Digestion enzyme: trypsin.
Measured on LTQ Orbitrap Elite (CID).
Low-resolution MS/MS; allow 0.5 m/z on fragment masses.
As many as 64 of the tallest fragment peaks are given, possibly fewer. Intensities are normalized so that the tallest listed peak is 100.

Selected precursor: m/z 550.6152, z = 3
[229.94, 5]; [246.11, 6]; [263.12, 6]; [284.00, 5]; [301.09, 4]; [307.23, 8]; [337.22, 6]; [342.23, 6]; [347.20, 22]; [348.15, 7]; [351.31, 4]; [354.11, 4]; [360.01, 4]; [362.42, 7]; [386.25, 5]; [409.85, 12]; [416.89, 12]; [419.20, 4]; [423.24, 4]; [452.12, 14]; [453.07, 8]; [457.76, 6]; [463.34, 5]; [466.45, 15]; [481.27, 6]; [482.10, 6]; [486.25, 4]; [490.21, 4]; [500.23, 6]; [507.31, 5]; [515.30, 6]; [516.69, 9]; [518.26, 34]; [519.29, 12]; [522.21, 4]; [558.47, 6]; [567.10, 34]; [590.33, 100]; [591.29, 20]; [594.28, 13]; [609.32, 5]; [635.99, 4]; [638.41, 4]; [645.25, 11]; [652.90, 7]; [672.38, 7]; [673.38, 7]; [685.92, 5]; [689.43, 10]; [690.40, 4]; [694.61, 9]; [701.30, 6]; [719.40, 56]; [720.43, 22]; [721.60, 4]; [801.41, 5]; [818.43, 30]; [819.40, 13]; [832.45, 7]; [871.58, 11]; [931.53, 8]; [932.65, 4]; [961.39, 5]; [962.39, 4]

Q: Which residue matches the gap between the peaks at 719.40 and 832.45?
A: Gap 113.05: leucine or isoleucine (L/I), residue mass 113.08.

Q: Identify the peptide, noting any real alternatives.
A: FDVGVK[+43.0058]EIEGWTAR
Conf.: 90%
Other contenders: none

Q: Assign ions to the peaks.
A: 347.20 y3; 590.33 y5; 719.40 y6; 832.45 y7; 416.89 y7^2; 481.27 y8^2; 567.10 y9^2; 645.25 y11^2; 694.61 y12^2; 263.12 b2; 419.20 b4; 518.26 b5; 689.43 b6; 818.43 b7; 409.85 b7^2; 931.53 b8; 466.45 b8^2; 515.30 y4-H2O; 500.23 b5-H2O; 672.38 b6-NH3; 801.41 b7-NH3; 519.29 b5 isotope; 591.29 y5 isotope; 690.40 b6 isotope; 720.43 y6 isotope; 819.40 b7 isotope; 932.65 b8 isotope

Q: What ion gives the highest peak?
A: Identity of m/z 590.33: y5 - the last 5 residues (GWTAR), charge 1+.